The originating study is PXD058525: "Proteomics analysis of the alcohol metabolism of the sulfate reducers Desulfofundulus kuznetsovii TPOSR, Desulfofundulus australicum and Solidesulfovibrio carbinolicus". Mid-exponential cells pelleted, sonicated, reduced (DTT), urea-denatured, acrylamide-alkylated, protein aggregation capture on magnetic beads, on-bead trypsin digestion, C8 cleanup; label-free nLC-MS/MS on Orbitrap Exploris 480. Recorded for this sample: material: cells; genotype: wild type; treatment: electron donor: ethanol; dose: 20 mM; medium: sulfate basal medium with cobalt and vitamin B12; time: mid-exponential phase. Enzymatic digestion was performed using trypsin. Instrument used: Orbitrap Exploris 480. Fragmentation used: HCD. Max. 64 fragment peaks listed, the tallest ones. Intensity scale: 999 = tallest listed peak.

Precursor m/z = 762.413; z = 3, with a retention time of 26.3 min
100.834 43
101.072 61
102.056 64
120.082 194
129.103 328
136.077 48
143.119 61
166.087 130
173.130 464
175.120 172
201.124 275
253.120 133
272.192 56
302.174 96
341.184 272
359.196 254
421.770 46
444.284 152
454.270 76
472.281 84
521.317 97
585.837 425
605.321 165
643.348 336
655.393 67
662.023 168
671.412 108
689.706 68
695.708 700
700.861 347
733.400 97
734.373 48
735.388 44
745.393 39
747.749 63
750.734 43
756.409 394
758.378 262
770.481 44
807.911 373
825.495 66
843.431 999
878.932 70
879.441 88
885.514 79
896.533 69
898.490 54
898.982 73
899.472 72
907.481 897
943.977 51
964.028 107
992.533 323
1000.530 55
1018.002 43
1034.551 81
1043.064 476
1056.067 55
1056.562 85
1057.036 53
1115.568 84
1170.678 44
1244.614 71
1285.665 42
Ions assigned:
- y1 +R, 175.120
- y4++ +IVR, 272.192
- y7++ +GIE, 421.770
- y9++ +QA, 521.317
- y10 +E, 1170.678
- y10++, 585.837
- y11++ +D, 643.348
- y12++ +D, 700.861
- y13++ +D, 758.378
- y14++ +V, 807.911
- y15++ +A, 843.431
- y16++ +K, 907.481
- y17++ +I, 964.028
- y18++ +G, 992.533
- y18+++, 662.023
- y19++ +T, 1043.064
- y19+++, 695.708
- y20+++ +L, 733.400
- b2 +SL, 201.124
- b3 +T, 302.174
- b4 +G, 359.196
- b5 +I, 472.281
- b7 +KA, 671.412
- b8 +V, 770.481
- b9 +D, 885.514
- b10 +D, 1000.530
- b11 +D, 1115.568
- b12 +E, 1244.614
- b20++, 1056.067
- y5-NH3, 655.393
- y7-NH3, 825.495
- y8-NH3, 896.533
- y16-H2O++, 898.490
- y16-NH3++, 898.982
- y19-NH3++, 1034.551
- b4-H2O, 341.184
- b5-H2O, 454.270
- a2, 173.130
- a5, 444.284
- prec-H2O+++, 756.409
- immonium Q, 101.072
- immonium E, 102.056
- b20++ 13C, 1056.562
Peptide call: SLTGIKAVDDDEQAGIEIVRR [0.99]
Calculated mass: 2284.2023 Da | Neutral mass: 2284.217 Da | Order not fixed by the main ion series: Q13-A14, G15-E17, I18-R20